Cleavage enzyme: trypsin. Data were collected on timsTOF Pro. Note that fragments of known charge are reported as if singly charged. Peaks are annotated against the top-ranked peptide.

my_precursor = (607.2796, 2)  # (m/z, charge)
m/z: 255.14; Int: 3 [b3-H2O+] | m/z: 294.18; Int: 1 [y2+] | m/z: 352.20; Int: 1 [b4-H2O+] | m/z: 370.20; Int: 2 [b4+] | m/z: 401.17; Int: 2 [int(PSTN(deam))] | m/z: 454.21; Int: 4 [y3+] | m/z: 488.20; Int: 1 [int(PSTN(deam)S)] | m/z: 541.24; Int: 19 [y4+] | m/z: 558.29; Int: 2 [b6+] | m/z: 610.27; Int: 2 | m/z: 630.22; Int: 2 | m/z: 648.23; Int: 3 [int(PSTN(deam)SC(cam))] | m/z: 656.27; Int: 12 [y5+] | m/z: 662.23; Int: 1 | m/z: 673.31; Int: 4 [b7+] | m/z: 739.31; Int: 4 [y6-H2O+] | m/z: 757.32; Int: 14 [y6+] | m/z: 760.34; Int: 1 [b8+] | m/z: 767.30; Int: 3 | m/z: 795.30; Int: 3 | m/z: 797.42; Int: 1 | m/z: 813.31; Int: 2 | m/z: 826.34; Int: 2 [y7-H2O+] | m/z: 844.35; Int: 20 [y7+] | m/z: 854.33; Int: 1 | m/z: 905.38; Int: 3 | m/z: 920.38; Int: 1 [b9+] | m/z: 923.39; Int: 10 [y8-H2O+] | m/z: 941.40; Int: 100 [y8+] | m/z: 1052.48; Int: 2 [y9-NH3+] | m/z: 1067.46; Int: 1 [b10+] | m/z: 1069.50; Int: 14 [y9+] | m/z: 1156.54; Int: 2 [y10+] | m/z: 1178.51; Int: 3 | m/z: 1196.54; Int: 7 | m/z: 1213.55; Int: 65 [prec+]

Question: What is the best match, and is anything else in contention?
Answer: GSKPSTN(deam)SC(cam)FK
Probability correct: 99%

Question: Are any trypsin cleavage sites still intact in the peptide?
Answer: Zero.